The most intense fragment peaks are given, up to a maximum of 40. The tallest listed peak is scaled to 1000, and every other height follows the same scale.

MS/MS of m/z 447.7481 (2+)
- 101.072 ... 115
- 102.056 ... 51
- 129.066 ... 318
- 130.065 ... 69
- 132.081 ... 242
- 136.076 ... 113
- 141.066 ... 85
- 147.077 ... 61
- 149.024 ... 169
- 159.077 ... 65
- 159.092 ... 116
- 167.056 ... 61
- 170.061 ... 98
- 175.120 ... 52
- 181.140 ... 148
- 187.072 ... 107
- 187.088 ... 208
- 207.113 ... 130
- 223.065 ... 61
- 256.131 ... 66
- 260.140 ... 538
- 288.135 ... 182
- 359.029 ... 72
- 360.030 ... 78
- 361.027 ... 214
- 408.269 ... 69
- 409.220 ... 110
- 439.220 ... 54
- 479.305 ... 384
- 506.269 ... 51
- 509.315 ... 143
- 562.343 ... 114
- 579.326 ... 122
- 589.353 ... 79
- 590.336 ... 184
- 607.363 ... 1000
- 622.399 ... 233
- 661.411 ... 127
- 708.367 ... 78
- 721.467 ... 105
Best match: TWQANLR[Label:13C(6)], 0.99
Mods: a heavy SILAC label on R7 | Molecular formula: C33[13C]6H61N13O11 | Theoretical neutral mass: 893.4815 Da | Explained intensity: 44% | Bonds covered: 4 of 6 | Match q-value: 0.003 | Protein match: Eukaryotic translation initiation factor 4E (EIF4E, P06730) | Position in protein: 55-61 | Precursor neutral mass: 893.482 Da | Order taken from the database: T1-W2, N5-L6
Labelled peaks: imm(Q) (101.07), imm(W) (159.09), y1 (181.14), a2 (260.14), b2 (288.14), y3 (408.27), y4 (479.31), y5-NH3 (590.34), y5 (607.36)

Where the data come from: Sample from Homo sapiens. The proteins had been digested by trypsin. How were the spectra acquired? On Q Exactive, using HCD.